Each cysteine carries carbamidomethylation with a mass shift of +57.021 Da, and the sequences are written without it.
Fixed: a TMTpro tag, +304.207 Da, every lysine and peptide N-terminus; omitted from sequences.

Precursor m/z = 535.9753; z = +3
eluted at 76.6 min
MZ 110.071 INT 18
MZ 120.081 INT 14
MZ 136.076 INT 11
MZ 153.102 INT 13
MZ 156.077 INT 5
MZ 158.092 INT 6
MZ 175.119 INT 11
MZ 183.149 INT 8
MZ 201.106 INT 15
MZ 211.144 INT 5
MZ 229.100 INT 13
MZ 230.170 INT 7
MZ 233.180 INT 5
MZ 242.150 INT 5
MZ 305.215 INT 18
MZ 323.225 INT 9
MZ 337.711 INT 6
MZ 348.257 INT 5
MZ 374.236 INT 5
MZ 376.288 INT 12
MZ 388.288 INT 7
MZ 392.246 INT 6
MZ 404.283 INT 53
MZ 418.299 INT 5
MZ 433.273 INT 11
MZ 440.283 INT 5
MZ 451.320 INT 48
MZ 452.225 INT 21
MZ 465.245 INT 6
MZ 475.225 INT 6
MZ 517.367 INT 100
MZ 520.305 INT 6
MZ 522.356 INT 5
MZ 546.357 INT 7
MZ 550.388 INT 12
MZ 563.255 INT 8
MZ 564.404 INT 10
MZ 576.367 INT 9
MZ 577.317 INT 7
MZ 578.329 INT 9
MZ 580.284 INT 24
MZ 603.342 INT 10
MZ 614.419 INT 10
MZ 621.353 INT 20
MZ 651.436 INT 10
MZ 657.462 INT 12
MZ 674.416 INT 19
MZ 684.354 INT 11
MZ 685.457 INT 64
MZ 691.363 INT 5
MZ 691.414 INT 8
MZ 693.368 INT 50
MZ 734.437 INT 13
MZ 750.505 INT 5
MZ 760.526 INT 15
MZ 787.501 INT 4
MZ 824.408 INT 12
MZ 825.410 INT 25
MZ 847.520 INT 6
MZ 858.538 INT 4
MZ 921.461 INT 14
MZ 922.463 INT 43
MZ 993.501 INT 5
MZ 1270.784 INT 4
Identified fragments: 175.119 y1 +R | 452.225 y4 +YGG | 580.284 y5 +Q | 693.368 y6 +L | 824.408 y7 +M | 921.461 y8 +P | 404.283 b1 +V | 517.367 b2 +L | 614.419 b3 +P | 685.457 b4 +A | 158.092 y1-NH3 | 563.255 y5-NH3 | 376.288 a1 | 657.462 a4 | 183.149 internal LP-CO | 201.106 internal PM-CO | 211.144 internal LP | 229.100 internal PM | 242.150 internal LQ | 136.076 Imm-Y | 305.215 cleaved tag
Peptide call: VLPAPMLQYGGR, 0.99
Formula: C67[13C]7H121N17[15N]2O18S; Theoretical neutral mass: 1604.9033 Da; Error: +0.5 ppm; Explained intensity: 51%; Backbone bonds with an ion: 9 of 11

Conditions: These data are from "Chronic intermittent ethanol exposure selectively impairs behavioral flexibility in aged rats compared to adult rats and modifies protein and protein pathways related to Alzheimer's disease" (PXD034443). The sample is from Rattus norvegicus. Sample conditions: material: hippocampus; time: aged (70 weeks old at start); tmt mix: ethanol gavage and water gavage rats; fraction: 19. The proteins were cleaved with trypsin. MS used: Q Exactive HF.